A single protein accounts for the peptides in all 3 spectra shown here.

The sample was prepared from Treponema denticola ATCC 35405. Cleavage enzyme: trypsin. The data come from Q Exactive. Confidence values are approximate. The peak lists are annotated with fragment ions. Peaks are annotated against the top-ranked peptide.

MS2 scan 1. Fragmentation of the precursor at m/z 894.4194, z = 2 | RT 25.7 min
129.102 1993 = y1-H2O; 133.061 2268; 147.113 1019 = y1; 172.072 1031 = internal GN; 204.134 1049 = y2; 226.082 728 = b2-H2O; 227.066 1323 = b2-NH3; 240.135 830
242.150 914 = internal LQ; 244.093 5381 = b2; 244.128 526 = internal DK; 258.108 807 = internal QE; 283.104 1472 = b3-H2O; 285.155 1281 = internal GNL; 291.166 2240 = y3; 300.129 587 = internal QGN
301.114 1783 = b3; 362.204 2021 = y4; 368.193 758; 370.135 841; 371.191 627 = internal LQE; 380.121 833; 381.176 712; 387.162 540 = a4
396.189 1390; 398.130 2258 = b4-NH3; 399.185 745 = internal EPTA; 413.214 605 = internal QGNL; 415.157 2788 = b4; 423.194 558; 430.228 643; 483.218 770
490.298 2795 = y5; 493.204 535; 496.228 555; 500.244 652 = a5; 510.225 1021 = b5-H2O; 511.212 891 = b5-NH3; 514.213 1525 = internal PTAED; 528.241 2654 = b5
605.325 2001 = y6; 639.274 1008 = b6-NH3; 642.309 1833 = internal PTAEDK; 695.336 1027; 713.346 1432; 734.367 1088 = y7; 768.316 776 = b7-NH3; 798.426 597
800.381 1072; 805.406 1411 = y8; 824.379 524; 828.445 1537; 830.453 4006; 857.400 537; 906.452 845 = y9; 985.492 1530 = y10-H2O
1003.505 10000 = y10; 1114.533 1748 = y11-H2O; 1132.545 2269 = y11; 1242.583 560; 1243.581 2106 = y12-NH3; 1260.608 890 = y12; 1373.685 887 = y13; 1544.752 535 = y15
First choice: DQGNLQEPTAEDKASGK [90%]

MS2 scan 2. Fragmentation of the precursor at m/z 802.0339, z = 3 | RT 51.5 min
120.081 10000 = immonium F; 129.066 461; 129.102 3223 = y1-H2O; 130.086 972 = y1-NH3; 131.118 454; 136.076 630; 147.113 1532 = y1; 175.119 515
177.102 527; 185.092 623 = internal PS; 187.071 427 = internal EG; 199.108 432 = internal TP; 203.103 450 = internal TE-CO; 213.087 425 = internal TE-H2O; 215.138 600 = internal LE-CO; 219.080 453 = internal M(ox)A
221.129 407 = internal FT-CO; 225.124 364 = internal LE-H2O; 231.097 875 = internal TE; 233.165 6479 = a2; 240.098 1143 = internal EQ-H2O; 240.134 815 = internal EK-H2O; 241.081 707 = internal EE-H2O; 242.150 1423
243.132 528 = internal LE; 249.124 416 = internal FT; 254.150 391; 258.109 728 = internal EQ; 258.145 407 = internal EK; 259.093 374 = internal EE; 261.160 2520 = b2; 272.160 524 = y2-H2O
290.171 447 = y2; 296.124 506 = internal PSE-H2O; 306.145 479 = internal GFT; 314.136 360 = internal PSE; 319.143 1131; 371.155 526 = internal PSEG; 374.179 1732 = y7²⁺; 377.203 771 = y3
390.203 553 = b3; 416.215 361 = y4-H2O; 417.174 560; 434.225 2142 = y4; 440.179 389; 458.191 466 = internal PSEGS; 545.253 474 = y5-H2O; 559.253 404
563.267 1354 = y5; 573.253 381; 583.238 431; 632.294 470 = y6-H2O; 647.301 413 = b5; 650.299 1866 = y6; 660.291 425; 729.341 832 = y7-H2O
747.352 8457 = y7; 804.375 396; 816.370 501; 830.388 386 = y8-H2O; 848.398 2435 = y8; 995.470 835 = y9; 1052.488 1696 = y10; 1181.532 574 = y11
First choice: FLEQEKM(ox)ATEEGFTPSEGSE(me)K [90%]

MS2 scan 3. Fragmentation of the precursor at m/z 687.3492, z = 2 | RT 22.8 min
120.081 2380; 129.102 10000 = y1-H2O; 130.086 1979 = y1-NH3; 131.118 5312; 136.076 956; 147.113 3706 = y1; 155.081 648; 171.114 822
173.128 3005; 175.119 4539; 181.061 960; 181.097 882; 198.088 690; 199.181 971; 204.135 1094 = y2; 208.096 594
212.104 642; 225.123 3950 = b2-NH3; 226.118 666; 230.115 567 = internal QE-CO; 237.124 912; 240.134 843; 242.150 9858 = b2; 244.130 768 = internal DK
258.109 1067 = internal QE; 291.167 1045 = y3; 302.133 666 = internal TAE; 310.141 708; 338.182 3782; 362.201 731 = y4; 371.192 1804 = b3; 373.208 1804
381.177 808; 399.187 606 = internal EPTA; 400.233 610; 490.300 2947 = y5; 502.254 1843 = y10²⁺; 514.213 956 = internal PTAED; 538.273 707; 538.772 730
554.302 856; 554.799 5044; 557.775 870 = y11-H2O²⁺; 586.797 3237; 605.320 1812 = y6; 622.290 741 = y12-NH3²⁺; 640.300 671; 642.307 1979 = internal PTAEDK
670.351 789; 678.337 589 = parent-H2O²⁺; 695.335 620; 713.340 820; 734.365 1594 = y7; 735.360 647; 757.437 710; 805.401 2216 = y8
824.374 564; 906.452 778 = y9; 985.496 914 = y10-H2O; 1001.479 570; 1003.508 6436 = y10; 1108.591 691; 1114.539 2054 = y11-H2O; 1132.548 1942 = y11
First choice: LQEPTAEDKASGK [99%]

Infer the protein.
Flagellar filament outer layer protein (flaA, Q73M00).

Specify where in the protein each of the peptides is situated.
DQGNLQEPTAEDKASGK (150-166), LQEPTAEDKASGK (154-166), FLEQEKMATEEGFTPSEGSEK (326-346).

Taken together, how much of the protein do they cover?
They cover 11% of the protein, 38 of its 349 residues.